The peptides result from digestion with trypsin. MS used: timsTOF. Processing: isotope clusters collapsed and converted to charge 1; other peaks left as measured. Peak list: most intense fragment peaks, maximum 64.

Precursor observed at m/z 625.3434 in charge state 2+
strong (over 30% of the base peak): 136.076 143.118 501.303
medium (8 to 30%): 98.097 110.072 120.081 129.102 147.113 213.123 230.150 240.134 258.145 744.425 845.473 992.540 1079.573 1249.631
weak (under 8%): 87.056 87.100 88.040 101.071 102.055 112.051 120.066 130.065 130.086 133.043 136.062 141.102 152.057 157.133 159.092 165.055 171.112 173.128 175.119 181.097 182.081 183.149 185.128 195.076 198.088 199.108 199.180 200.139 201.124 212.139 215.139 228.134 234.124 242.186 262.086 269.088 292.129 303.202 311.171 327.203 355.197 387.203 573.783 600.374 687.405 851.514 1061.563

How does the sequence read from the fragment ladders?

With a charge of 2+, the precursor at m/z 625.3434 amounts to 1248.672 Da as a neutral molecule.

y series read C-terminus first; origin at water plus a proton (19.018):
y1 147.113: +128.095 = K
y? 303.202: +156.089 = perhaps R, or G + V (order unknown)
y? 501.303: +198.101 = perhaps P + T (order unknown)
y? 600.374: +99.071 = V
y? 687.405: +87.031 = S
y? 744.425: +57.020 = G
y? 845.473: +101.048 = T
y? 992.540: +147.067 = F
y? 1079.573: +87.033 = S
Delta (MH+ - last y): 170.11 = L/I with the terminal +57.02

Starting from a proton (1.007), the b series reads from the N-terminus:
b1 171.112: +170.105 = L/I with the terminal +57.02
b2 258.145: +87.033 = S

Putting the steps together: (cam)-LSFTGSV[198.101 Da][156.089 Da]K. This is not a full sequence. Each L may be isoleucine.

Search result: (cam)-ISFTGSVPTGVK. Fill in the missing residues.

The gap of 198.101 is PT, calculated 198.100.
The gap of 156.089 is GV, calculated 156.090.
Peptide mass: 1248.671 Da (calculated).

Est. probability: 0.85
Fragment annotation: 120.081 = imm. F, 129.102 = y1-H2O, 130.086 = y1-NH3, 143.118 = a1, 147.113 = y1, 171.112 = b1, 181.097 = PT-H2O internal, 199.108 = PT internal, 230.150 = a2, 240.134 = b2-H2O, 258.145 = b2, 303.202 = y3, 355.197 = VPTG internal, 387.203 = b3-H2O, 501.303 = y5, 600.374 = y6, 687.405 = y7, 744.425 = y8, 845.473 = y9, 992.540 = y10, 1061.563 = y11-H2O, 1079.573 = y11